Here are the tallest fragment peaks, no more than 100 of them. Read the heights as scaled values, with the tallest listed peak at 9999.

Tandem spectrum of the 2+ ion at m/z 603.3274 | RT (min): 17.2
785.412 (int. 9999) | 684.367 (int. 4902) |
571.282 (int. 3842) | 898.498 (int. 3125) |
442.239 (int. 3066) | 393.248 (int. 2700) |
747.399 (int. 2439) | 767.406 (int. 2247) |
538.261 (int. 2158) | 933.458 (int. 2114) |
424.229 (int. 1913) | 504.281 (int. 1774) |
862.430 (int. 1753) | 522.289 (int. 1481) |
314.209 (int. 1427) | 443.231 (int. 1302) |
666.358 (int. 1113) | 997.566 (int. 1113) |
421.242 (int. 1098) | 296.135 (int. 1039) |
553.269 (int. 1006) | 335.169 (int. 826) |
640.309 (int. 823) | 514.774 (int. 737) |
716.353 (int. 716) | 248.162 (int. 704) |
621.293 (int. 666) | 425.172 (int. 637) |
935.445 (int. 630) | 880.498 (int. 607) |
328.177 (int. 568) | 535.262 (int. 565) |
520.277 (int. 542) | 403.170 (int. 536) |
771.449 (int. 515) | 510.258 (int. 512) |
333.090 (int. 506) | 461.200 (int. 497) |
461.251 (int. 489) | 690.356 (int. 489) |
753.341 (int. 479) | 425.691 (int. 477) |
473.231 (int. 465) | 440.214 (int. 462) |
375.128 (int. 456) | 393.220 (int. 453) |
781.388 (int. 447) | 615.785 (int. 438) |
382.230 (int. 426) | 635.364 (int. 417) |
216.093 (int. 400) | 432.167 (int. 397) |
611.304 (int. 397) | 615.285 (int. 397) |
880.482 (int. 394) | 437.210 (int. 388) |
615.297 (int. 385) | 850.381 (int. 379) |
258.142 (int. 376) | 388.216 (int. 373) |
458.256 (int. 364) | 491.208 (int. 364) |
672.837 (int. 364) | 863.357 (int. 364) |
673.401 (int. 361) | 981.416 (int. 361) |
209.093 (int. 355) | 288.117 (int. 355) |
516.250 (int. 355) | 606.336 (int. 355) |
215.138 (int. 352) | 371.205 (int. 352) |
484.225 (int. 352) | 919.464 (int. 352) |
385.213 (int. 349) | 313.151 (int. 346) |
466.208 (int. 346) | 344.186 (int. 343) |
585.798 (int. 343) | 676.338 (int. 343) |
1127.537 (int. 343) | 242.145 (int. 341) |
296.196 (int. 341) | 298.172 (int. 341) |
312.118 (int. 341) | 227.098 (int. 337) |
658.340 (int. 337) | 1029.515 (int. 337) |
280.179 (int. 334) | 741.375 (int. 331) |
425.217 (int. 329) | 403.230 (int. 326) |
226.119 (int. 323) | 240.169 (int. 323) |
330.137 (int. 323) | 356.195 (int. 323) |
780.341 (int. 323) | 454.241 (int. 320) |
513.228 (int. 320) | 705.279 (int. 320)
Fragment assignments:
209.093,b(2)
215.138,int(IT)
248.162,y(2)
296.135,int(GHT)
296.196,int(VIT-H2O)
314.209,int(VIT)
385.213,y(3)
393.248,a(4)
403.230,b(4)-H2O
421.242,b(4)
424.229,y(4)-H2O
425.217,y(4)-NH3
437.210,int(LEGH)
442.239,y(4)
504.281,b(5)-H2O
522.289,b(5)
553.269,y(5)-H2O
571.282,y(5)
666.358,y(6)-H2O
684.367,y(6)
767.406,y(7)-H2O
785.412,y(7)
880.482,y(8)-H2O
898.498,y(8)
997.566,y(9)
Peptide call: [Glu->pyro-Glu]-EPVITLEGHTK
Reliability: 0.75
Neutral mass: 1204.640 Da

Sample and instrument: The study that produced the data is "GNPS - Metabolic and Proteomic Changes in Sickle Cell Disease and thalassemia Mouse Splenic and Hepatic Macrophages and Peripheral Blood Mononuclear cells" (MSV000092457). Sample: Mus musculus. Sample details: material: spleen macrophages; health: beta-thalassemia; genotype: Hbbth3/+ (heterozygous beta1/beta2 globin deletion). Enzymatic digestion was performed using trypsin. Instrument | timsTOF Pro 2.